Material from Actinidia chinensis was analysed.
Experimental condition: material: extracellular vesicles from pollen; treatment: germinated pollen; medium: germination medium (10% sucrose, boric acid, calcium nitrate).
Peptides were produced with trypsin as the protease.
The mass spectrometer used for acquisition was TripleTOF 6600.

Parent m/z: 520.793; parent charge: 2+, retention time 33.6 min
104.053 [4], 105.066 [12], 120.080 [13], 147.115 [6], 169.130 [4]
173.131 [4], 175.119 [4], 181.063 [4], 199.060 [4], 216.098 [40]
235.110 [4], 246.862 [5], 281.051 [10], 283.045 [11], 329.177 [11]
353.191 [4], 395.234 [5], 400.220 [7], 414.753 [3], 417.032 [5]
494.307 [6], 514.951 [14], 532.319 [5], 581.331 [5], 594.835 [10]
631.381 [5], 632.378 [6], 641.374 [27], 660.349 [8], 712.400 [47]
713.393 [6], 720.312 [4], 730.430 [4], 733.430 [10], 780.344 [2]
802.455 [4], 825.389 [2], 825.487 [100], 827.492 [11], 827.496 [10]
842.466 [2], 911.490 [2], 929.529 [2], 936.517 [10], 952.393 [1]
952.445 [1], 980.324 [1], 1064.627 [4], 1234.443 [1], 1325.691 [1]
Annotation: 825.487 (y7), 712.400 (y6), 216.098 (b2), 641.374 (y5), 120.080 (imm F), 329.177 (b3), 936.517 (y8-17), 400.220 (b4), 494.307 (y4), 147.115 (y1), 395.234 (y3)
Best hit: SQIAFVTFK (prob. 0.99)
Modifications: none
Matched intensity: 58%
Measured neutral mass: 1039.571 Da
Residues the ladder does not order: S1-Q2, T7-F8